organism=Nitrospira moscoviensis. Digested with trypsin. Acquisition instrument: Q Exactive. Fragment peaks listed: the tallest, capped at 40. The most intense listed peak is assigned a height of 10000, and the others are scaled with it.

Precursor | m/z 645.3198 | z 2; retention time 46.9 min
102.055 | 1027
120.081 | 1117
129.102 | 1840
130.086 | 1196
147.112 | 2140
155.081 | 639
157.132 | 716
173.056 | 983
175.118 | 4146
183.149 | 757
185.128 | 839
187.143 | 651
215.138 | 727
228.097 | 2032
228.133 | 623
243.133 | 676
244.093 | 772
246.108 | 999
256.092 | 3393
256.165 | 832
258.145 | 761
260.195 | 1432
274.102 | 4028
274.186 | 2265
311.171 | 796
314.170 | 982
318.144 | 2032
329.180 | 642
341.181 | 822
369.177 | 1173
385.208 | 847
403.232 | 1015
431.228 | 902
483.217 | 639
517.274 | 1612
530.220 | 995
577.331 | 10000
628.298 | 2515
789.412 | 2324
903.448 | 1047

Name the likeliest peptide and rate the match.
DGTLNPDPGYIK (99%)

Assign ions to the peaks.
577.331 y5; 274.102 b3; 256.092 b3-H2O; 789.412 y7; 147.112 y1; 318.144 internal PGY; 129.102 y1-H2O; 260.195 y2; 130.086 y1-NH3; 369.177 b4-H2O; 903.448 y8; 246.108 a3; 530.220 internal PDPGY; 173.056 b2; 431.228 internal PGYI; 311.171 internal TLN-H2O; 215.138 internal TL; 187.143 internal TL-CO; 329.180 internal TLN; 155.081 internal PG; 483.217 b5-H2O; 228.133 internal LN

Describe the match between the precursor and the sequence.
A theoretical m/z of 645.3222 puts the error at -3.8 ppm.

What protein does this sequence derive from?
lipopolysaccharide heptosyltransferase II (gmhB, A0A0K2GGF9), residues 399 to 410.

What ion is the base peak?
The ion observed at m/z 577.331 is y5. It represents the last 5 residues (PGYIK), charge 1+.